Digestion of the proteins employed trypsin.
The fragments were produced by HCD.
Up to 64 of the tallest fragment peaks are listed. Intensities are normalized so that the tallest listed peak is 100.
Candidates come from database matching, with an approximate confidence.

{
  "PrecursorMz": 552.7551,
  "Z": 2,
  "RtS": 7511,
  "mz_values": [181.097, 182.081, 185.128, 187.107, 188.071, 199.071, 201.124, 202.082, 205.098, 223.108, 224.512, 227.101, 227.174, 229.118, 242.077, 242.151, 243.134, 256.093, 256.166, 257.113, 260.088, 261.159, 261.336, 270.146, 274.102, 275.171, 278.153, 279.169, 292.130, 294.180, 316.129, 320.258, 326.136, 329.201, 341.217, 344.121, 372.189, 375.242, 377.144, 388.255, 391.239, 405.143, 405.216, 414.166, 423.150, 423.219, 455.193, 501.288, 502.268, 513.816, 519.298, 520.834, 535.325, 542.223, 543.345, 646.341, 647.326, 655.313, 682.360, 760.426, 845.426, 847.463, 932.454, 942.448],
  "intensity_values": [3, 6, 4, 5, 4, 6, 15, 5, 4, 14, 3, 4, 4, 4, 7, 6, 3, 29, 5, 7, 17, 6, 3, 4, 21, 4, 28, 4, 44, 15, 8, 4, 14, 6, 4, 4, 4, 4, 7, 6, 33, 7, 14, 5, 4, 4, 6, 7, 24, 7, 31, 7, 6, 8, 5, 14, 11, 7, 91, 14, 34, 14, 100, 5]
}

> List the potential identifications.
[Carbamyl]-ESYYQLMK (confidence 99%)

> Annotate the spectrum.
278.15 (y2) | 391.24 (y3) | 519.30 (y4) | 682.36 (y5) | 845.43 (y6) | 423.22 (y6(2+)) | 932.45 (y7) | 260.09 (b2) | 423.15 (b3) | 501.29 (y4-18) | 502.27 (y4-17) | 242.08 (b2-18) | 405.14 (b3-18) | 242.15 (int. QL) | 292.13 (int. YQ) | 405.22 (int. YQL) | 414.17 (int. SYY) | 455.19 (int. YYQ) | 542.22 (int. SYYQ)